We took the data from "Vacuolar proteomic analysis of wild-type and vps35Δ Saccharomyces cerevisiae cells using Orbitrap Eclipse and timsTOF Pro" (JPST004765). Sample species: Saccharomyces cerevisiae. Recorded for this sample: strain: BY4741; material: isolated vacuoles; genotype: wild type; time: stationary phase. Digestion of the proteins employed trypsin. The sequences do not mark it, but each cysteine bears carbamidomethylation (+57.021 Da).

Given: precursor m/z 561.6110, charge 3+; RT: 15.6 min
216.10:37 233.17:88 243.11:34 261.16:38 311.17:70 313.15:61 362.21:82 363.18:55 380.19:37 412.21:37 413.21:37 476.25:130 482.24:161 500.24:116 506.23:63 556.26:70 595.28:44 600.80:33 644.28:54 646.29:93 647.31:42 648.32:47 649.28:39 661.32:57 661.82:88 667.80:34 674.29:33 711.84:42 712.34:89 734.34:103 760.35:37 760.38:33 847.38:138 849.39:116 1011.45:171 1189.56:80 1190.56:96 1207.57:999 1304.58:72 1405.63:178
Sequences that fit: {"FITNPVYNSFHSEK": 0.99}
Modifications: none; Share of listed intensity explained: 76%; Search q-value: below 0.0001; From protein: Protein PBN1 (PBN1, P25580); Organism: Saccharomyces cerevisiae; Neutral mass: 1681.811 Da; Residues the ladder does not order: F1-I2, P5-V6, Y7-N8, S12-K14
Interpreted peaks: 216.10 is int(TN), 233.17 is a2, 261.16 is b2, 311.17 is int(NPV), 313.15 is int(TNP), 362.21 is b3, 363.18 is y3, 476.25 is b4, 482.24 is y4-H2O, 500.24 is y4, 506.23 is y8++, 595.28 is y10-H2O++, 647.31 is y5, 661.32 is y11++, 661.82 is y11++ M+1, 711.84 is y12++, 734.34 is y6, 760.35 is b13-NH3++, 1011.45 is y8, 1189.56 is y10-H2O, 1190.56 is y10-NH3, 1207.57 is y10, 1304.58 is y11-NH3, 1405.63 is y12-NH3